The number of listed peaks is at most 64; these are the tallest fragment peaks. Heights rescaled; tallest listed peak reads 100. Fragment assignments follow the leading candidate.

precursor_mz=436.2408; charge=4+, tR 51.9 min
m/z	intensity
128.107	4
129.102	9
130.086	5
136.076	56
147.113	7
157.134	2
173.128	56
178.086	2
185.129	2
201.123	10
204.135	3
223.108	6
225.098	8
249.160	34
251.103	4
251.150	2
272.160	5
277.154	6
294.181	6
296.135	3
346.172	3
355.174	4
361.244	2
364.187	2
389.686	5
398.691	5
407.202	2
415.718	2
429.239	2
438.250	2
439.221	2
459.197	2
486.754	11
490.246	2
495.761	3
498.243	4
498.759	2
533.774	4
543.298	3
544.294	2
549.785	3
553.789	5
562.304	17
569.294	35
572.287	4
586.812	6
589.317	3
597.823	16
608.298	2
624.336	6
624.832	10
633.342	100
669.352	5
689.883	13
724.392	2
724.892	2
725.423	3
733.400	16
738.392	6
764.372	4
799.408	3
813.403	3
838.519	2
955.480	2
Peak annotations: y1 = 147.113; y2 = 294.181; y6 = 799.408; y9++ = 562.304; y10++ = 597.823; y11++ = 633.342; y12++ = 689.883; y13++ = 733.400; b2 = 277.154; b3 = 364.187; b11++ = 589.317; b13++ = 724.892; y1-H2O = 129.102; y1-NH3 = 130.086; y9-NH3++ = 553.789; y11-H2O++ = 624.336; y11-NH3++ = 624.832; y13-H2O++ = 724.392; b3-H2O = 346.172; a2 = 249.160; int. IA-CO = 157.134; int. SI-CO = 173.128; int. IA = 185.129; int. SI = 201.123; int. YS-CO = 223.108; int. YS = 251.103; int. SIA = 272.160; imm. Y = 136.076
Proposed sequence: LYSIAAPARSFRDFK (confident, 99%)
Chemical formula: C81H124N22O21 | Calculated mass: 1740.9311 Da | Share of listed intensity explained: 72% | Observed mass: 1740.934 Da | Residues the ladder does not order: L1-Y2, P7-R9, S10-F11, R12-D13

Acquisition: Sample: Homo sapiens. Recorded for this sample: strain: U2OS; treatment: hydroxyurea; time: 24 h; extract: His10-SUMO-2 conjugate purification (denaturing). Digested with trypsin. Ions fragmented via HCD.